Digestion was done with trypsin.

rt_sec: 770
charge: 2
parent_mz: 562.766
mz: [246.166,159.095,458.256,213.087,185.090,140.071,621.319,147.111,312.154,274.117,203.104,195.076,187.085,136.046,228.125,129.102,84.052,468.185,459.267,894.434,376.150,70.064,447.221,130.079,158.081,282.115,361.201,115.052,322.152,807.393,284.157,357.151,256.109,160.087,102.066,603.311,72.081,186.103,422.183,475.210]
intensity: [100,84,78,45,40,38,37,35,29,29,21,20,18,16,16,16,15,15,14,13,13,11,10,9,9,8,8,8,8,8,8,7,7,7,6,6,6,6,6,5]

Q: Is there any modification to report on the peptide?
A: None to report.

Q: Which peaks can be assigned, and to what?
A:
- 70.064: Imm-P
- 72.081: Imm-V
- 129.102: y1-H2O
- 147.111: y1
- 203.104: a2
- 213.087: b2-H2O
- 312.154: internal PDV
- 361.201: y3
- 376.150: internal YPD
- 458.256: y4
- 459.267: y4+i
- 475.210: internal YPDV
- 603.311: y5-H2O
- 621.319: y5
- 807.393: y6
- 894.434: y7

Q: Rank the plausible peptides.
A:
#1 ETSWYPDVK (confident)